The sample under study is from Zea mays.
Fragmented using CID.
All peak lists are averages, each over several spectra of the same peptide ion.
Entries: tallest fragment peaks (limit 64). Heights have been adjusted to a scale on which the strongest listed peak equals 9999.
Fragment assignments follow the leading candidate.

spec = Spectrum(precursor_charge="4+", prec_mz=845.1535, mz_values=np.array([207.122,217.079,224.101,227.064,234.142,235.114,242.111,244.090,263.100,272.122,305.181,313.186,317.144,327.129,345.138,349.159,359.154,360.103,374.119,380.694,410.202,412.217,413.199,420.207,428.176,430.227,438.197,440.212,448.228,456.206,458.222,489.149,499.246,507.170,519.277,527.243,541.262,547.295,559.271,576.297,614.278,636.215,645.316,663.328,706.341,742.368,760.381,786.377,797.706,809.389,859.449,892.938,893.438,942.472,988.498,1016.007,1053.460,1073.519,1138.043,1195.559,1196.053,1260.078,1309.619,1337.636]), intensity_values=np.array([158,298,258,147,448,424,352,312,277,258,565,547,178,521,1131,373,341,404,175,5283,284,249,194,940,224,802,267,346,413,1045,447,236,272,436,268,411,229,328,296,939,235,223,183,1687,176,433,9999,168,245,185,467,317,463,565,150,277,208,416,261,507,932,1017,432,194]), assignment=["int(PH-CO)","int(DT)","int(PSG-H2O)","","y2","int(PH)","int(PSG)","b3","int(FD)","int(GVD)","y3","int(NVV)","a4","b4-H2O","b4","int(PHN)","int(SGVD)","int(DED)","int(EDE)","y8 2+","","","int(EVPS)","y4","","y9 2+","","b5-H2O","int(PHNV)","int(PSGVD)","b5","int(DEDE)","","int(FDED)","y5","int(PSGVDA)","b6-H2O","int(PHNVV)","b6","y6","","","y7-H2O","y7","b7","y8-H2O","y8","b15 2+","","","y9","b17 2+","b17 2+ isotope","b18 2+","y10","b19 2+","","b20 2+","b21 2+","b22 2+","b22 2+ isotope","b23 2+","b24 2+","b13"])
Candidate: AGDTITFKNNAGFPHNVVFDEDEVPSGVDASK - confident
PTMs: none; Molecular formula: C148H221N39O52; Bond coverage: 21 of 31